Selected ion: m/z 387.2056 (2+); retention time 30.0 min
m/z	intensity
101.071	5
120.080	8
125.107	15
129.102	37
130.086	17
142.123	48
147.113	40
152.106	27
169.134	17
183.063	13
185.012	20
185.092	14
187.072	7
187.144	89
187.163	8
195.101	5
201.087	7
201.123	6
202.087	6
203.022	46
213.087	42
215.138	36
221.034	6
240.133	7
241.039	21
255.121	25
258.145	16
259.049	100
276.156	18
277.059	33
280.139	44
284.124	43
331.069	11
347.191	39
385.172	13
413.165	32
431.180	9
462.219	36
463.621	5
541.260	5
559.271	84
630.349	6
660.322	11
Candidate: LTPDAEK (99%)
Modifications: none
Molecular formula: C33H56N8O13
Theoretical neutral mass: 772.3967 Da
Error: -0.0 ppm
Explained intensity: 59%
Bonds covered: 6 of 6
Order not fixed by the main ion series: none
What each peak is:
129.102 → y1-H2O
130.086 → y1-NH3
147.113 → y1
185.092 → int. PD-CO
187.072 → int. DA
187.144 → a2
201.087 → int. AE
213.087 → int. PD
215.138 → b2
258.145 → y2-H2O
276.156 → y2
280.139 → y5++
284.124 → int. PDA
347.191 → y3
385.172 → int. TPDA
413.165 → int. PDAE
462.219 → y4
541.260 → y5-H2O
559.271 → y5
660.322 → y6

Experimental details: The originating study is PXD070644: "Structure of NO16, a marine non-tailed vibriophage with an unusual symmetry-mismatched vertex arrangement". The study's record names Vibrio anguillarum and Elsinorevirus NO16. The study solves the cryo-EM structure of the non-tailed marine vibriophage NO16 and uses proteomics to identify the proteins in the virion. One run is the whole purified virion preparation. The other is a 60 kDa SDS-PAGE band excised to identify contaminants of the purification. Sample details: strain: NO16; material: purified virions; extract: S-Trap trypsin digestion; genome: MH730557. Protease: trypsin. Acquired on Orbitrap Exploris 240 with HCD.